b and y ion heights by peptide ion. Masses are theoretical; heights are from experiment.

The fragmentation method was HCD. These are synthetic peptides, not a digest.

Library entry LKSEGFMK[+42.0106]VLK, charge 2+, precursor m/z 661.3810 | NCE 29
• 147.113 9 "y1+"
• 242.186 25 "b2+"
• 260.197 8 "y2+"
• 329.218 4 "b3+"
• 359.265 2 "y3+"
• 458.261 2 "b4+"
• 529.371 2 "y4+"
• 531.786 2 "b9++"
• 604.839 44 "y10++"
• 660.411 4 "y5+"
• 807.480 2 "y6+"
• 864.501 18 "y7+"
• 993.544 10 "y8+"
• 1062.565 11 "b9+"
• 1080.576 100 "y9+"
• 1175.649 2 "b10+"

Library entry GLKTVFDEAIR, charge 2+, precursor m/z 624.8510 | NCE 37
• 171.113 3 "b2+"
• 175.119 18 "y1+"
• 288.203 2 "y2+"
• 299.208 4 "b3+"
• 359.240 13 "y3+"
• 400.255 12 "b4+"
• 488.283 42 "y4+"
• 499.324 2 "b5+"
• 539.798 6 "y9++"
• 603.310 14 "y5+"
• 750.378 52 "y6+"
• 849.446 55 "y7+"
• 950.494 100 "y8+"
• 961.499 1 "b9+"
• 1078.589 13 "y9+"

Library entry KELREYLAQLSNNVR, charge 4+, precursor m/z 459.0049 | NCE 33
• 175.119 16 "y1+"
• 274.187 8 "y2+"
• 295.156 2 "y5++"
• 388.230 18 "y3+"
• 410.222 11 "b6++"
• 444.582 1 "b11+++"
• 466.764 30 "b7++"
• 502.273 100 "y4+"
• 527.330 1 "b4+"
• 566.311 33 "b9++"
• 589.305 59 "y5+"
• 622.854 4 "b10++"
• 702.389 13 "y6+"
• 819.436 3 "b6+"
• 932.520 4 "b7+"
• 1003.557 8 "b8+"
• 1131.616 2 "b9+"

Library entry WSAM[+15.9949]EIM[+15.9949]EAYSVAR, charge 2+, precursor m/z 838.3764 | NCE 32
• 175.119 22 "y1+"
• 246.156 32 "y2+"
• 274.119 15 "b2+"
• 345.156 14 "b3+"
• 345.224 13 "y3+"
• 432.257 52 "y4+"
• 492.191 11 "b4+"
• 528.263 3 "y9++"
• 595.320 53 "y5+"
• 621.234 9 "b5+"
• 666.357 63 "y6+"
• 701.821 5 "y12++"
• 734.318 4 "b6+"
• 795.400 68 "y7+"
• 881.353 2 "b7+"
• 942.435 100 "y8+"
• 1055.519 48 "y9+"
• 1184.562 49 "y10+"
• 1331.597 12 "y11+"
• 1402.634 11 "y12+"
• 1489.666 9 "y13+"

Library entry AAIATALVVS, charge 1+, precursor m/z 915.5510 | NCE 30
• 256.166 31 "b3+"
• 327.203 33 "b4+"
• 428.250 40 "b5+"
• 499.287 100 "b6+"
• 612.372 47 "b7+"
• 711.440 16 "b8+"

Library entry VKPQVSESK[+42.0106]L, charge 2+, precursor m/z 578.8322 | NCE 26
• 132.102 23 "y1+"
• 228.171 49 "b2+"
• 302.207 22 "y2+"
• 389.239 13 "y3+"
• 453.282 8 "b4+"
• 513.285 17 "b9++"
• 518.282 2 "y4+"
• 529.298 8 "y9++"
• 552.350 19 "b5+"
• 605.314 13 "y5+"
• 639.382 4 "b6+"
• 704.383 6 "y6+"
• 768.425 18 "b7+"
• 855.457 26 "b8+"
• 929.494 100 "y8+"
• 1025.563 37 "b9+"
• 1057.589 2 "y9+"

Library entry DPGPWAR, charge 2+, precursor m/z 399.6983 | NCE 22
• 175.119 7 "y1+"
• 213.087 31 "b2+"
• 246.156 11 "y2+"
• 265.148 26 "y4++"
• 270.108 20 "b3+"
• 293.658 44 "y5++"
• 342.185 74 "y6++"
• 432.235 22 "y3+"
• 529.288 63 "y4+"
• 586.310 100 "y5+"
• 683.362 2 "y6+"

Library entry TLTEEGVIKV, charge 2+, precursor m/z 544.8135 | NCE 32
• 118.086 3 "y1+"
• 215.139 40 "b2+"
• 246.181 37 "y2+"
• 316.187 5 "b3+"
• 359.265 17 "y3+"
• 445.229 1 "b4+"
• 458.334 3 "y4+"
• 486.274 2 "b9++"
• 515.355 15 "y5+"
• 631.293 1 "b6+"
• 644.398 20 "y6+"
• 730.362 1 "b7+"
• 773.440 18 "y7+"
• 874.488 100 "y8+"
• 987.572 4 "y9+"

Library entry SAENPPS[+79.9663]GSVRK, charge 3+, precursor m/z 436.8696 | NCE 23
• 147.113 2 "y1+"
• 159.076 49 "b2+"
• 288.119 11 "b3+"
• 402.162 13 "b4+"
• 454.223 100 "y8++"
• 511.245 12 "y9++"
• 575.766 18 "y10++"
• 611.285 6 "y11++"
• 810.387 8 "y7+"
• 907.440 4 "y8+"